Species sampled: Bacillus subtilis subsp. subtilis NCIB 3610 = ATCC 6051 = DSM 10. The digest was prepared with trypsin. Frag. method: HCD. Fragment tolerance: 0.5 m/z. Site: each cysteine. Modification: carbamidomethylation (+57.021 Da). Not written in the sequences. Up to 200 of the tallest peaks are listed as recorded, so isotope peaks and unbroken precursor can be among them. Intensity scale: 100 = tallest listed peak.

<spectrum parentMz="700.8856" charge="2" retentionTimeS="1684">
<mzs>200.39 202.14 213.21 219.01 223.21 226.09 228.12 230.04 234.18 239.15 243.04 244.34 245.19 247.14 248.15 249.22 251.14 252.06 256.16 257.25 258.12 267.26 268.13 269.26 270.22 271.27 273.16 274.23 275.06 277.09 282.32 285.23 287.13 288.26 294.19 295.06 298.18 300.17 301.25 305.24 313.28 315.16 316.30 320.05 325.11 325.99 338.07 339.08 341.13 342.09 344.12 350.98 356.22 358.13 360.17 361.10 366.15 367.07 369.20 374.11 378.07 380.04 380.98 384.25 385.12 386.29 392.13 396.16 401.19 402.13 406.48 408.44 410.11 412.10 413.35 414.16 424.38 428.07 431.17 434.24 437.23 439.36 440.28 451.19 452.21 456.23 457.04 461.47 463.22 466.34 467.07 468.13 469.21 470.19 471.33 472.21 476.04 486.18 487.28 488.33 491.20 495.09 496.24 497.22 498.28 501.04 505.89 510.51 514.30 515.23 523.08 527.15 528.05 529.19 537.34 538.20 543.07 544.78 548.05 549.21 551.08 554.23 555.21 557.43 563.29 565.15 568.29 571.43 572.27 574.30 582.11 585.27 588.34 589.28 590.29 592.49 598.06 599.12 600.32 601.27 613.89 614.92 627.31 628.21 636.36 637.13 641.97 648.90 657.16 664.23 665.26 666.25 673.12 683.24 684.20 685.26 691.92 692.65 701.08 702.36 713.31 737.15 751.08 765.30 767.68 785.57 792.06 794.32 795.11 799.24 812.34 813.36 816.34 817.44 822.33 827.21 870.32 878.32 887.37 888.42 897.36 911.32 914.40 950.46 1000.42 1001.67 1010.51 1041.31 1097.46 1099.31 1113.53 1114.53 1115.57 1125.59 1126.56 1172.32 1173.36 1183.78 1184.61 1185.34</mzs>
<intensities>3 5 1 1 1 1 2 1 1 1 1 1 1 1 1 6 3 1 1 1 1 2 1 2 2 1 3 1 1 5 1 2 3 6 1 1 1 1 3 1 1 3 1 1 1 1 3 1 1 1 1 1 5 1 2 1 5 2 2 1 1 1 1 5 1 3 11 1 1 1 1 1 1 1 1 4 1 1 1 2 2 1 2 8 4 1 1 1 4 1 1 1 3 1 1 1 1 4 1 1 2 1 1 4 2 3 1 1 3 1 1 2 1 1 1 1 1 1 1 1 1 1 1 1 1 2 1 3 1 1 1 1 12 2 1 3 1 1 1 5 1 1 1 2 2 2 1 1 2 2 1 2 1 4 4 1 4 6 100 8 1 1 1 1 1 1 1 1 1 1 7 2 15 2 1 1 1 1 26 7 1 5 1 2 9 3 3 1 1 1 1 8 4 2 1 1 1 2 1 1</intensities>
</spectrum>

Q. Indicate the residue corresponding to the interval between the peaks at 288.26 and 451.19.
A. The step is 162.93; tyrosine (Y) has residue mass 163.06 and matches it.

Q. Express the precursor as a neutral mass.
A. 1399.757 Da, i.e. (m/z − 1.00728) × 2.

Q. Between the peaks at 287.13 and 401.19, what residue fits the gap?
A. The gap is 114.06, which matches asparagine (N), residue mass 114.04.

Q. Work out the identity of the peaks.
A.
| m/z | ion |
|---|---|
| 288.26 | y2 |
| 451.19 | y3 |
| 588.34 | y4 |
| 816.34 | y6 |
| 887.37 | y7 |
| 1000.42 | y8 |
| 1114.53 | y9 |
| 601.27 | y10(2+) |
| 287.13 | b3 |
| 401.19 | b4 |
| 514.30 | b5 |
| 585.27 | b6 |
| 950.46 | b9 |
| 1113.53 | b10 |
| 496.24 | b5-18 |
| 497.22 | b5-17 |
| 486.18 | a5 |
| 691.92 | prec-18(2+) |
| 515.23 | b5 isotope |
| 589.28 | y4 isotope |
| 817.44 | y6 isotope |
| 888.42 | y7 isotope |
| 1115.57 | y9 isotope |

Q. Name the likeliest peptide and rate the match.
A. KASNLADIHYIR, 0.99

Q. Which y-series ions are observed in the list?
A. y2, y3, y4, y6, y7, y8, y9 and y10.

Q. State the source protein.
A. UTP--glucose-1-phosphate uridylyltransferase (gtaB, Q05852), residues 92 to 103.